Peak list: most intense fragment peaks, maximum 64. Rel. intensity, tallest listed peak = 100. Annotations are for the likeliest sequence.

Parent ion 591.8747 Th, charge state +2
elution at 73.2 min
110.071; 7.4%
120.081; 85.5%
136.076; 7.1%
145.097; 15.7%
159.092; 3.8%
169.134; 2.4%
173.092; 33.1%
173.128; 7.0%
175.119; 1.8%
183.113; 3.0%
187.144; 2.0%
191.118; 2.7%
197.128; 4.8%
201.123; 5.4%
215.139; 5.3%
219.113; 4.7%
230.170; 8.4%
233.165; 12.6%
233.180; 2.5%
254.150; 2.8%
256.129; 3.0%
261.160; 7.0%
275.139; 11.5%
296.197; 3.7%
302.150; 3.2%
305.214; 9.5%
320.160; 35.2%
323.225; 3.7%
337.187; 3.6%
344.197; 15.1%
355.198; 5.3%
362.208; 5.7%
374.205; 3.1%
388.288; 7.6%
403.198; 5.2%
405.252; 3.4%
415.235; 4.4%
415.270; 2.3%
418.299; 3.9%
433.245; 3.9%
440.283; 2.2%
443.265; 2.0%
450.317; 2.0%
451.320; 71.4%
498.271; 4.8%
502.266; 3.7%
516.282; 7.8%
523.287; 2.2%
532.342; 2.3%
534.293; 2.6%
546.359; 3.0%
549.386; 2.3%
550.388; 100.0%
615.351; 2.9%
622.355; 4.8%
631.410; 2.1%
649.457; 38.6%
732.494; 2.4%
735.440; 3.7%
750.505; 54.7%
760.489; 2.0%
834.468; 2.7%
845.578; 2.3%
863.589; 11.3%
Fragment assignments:
mz,ion
550.388,y2
120.081,imm F
451.320,y1
750.505,y4
649.457,y3
320.160,b3
173.092,b2
145.097,a2
344.197,FLT-H2O internal
233.165,FL-CO internal
863.589,y5
305.214,intact tag
516.282,b5-H2O
173.128,TV-CO internal
261.160,FL internal
362.208,FLT internal
201.123,TV internal
215.139,LT internal
197.128,LT-H2O internal
219.113,AF internal
415.235,b4-H2O
433.245,b4
405.252,a4
302.150,b3-H2O
183.113,TV-H2O internal
615.351,b6-H2O
191.118,AF-CO internal
534.293,b5
732.494,y4-H2O
532.342,y7-H2O++
845.578,y5-H2O
187.144,LT-CO internal
Call: TAFLTVVK(+304.21) (prob. 0.99)
Mods: a TMTpro tag on K8
Monoisotopic mass: 1181.7345 Da
Mass error: +0.3 ppm
Intensity explained: 82%
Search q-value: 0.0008
Protein match: Calmodulin-regulated spectrin-associated protein 2 (Camsap2, D4AEC2)
Residues: 779-786
Taxon: Rattus norvegicus
Order taken from the database: T1-A2

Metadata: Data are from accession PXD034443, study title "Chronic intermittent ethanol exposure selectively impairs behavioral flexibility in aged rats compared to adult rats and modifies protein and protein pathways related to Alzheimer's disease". This sample is of Rattus norvegicus origin. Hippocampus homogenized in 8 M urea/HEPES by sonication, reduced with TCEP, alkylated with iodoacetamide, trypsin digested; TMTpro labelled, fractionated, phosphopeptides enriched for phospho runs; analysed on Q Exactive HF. Experimental condition: material: hippocampus; time: young adult (8 weeks old at start); tmt mix: ethanol gavage and water gavage rats; fraction: 9. Digestion of the proteins employed trypsin. MS/MS acquired on Q Exactive HF.